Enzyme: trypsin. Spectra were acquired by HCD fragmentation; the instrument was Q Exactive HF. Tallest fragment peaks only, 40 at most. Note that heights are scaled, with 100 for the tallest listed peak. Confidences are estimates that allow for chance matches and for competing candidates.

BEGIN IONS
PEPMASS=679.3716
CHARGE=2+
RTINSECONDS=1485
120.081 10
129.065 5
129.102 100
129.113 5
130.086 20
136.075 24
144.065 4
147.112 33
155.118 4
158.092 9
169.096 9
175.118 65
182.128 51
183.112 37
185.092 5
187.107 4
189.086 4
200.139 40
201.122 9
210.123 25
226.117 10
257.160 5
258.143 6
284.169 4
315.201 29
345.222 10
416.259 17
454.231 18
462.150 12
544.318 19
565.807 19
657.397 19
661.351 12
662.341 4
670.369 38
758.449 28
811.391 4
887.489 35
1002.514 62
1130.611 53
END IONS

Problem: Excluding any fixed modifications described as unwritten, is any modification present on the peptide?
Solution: No, none.

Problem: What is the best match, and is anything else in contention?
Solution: {"QVKDETLQAAVR": "confident, 99%"}

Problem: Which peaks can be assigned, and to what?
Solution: 175.118 -> y1+; 345.222 -> y3+; 416.259 -> y4+; 544.318 -> y5+; 657.397 -> y6+; 758.449 -> y7+; 887.489 -> y8+; 1002.514 -> y9+; 1130.611 -> y10+; 565.807 -> y10++; 158.092 -> y1-NH3+; 257.160 -> y2-NH3+; 210.123 -> b2-H2O+; 454.231 -> b4-NH3+; 200.139 -> a2+; 670.369 -> prec-H2O++; 129.113 -> imm. R

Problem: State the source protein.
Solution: Calcium-independent phospholipase A2-gamma (Pnpla8, Q8K1N1), residues 408 to 419.

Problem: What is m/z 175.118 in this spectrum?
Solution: m/z 175.118, ion y1+, the last residue (R), charge 1+.

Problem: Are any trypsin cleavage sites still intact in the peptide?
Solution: The enzyme failed to cut after K3, giving a count of 1.

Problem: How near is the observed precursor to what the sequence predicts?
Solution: Error -5.5 ppm vs. calculated m/z 679.3753.